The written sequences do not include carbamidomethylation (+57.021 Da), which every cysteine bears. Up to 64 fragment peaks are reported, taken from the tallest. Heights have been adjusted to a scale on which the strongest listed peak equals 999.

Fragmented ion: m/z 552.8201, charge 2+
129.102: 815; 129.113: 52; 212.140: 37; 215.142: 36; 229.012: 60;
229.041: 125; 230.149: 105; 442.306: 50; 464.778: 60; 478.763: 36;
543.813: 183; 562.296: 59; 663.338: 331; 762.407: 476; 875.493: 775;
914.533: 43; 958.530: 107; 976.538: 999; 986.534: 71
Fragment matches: {"y9": 976.538, "y8": 875.493, "y7": 762.407, "y6": 663.338, "p-H2O(2+)": 543.813, "y9-H2O": 958.530, "b2": 230.149, "b8(2+)": 464.778, "y5": 562.296, "immonium R": 129.113, "b4": 442.306, "b2-H2O": 212.140}
What it could be:
1. KTLVTRTQGT	confident
Chemical formula: C46H85N15O16
Intensity explained: 73%
Bond coverage: 6 of 9
Organism: Homo sapiens
Stretches of unproven order: R6-Q8, G9-T10

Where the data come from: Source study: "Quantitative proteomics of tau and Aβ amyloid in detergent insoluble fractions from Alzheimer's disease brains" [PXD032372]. The sample under study is from Homo sapiens. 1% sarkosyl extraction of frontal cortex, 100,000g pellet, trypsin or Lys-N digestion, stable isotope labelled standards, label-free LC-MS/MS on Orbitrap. The sample: material: frontal cortex; clinical group: Alzheimer's disease. Proteolytic enzyme: Lys-N. Which instrument and fragmentation? Orbitrap Eclipse and HCD.